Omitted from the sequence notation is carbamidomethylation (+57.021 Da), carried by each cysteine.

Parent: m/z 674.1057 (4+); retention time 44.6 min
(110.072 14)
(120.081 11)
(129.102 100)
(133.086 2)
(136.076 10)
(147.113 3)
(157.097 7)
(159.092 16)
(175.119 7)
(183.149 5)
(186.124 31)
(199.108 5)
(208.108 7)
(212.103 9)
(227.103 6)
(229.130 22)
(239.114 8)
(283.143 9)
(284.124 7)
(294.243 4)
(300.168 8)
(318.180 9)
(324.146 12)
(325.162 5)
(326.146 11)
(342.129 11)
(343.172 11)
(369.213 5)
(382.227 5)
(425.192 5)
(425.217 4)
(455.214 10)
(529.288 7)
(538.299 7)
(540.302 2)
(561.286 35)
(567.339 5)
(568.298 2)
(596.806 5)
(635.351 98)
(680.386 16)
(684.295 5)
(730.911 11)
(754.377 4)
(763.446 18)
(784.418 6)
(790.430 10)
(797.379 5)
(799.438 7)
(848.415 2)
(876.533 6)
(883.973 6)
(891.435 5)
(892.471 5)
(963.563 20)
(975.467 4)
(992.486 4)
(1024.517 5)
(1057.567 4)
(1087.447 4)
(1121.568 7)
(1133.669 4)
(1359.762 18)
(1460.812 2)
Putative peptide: (+43.01)-GKNPEDLIWHTPEGISIKPLYSR
Confidence in the match: 80%
Other contenders: anything else (prob. 20%)
Peak labels: 110.072 is imm. H | 136.076 is imm. Y | 159.092 is imm. W | 175.119 is y1 | 199.108 is TP internal | 212.103 is b2-NH3 | 227.103 is PE internal | 229.130 is b2 | 239.114 is HT internal | 284.124 is PEG internal | 318.180 is y5²⁺ | 324.146 is WH internal | 325.162 is b3-H2O | 326.146 is b3-NH3 | 342.129 is PED internal | 343.172 is b3 | 382.227 is y6²⁺ | 425.192 is WHT internal | 425.217 is y3 | 455.214 is PEDL internal | 538.299 is y4 | 567.339 is y10²⁺ | 568.298 is PEDLI internal | 635.351 is y5 | 680.386 is y12²⁺ | 684.295 is b6 | 730.911 is y13²⁺ | 754.377 is PEDLIW internal | 763.446 is y6 | 784.418 is y20³⁺ | 790.430 is y14-H2O²⁺ | 797.379 is b7 | 799.438 is y14²⁺ | 876.533 is y7 | 883.973 is y15-NH3²⁺ | 892.471 is y15²⁺ | 963.563 is y8 | 1133.669 is y10 | 1359.762 is y12 | 1460.812 is y13

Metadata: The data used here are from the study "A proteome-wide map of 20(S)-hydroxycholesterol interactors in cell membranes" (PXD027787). Organism of origin: Mus musculus. Conditions of this sample: strain: NIH3T3; material: cell lysate; extract: biotinylated 20(S)-hydroxycholesterol probe pulldown. Digested with trypsin. Fragmented by HCD.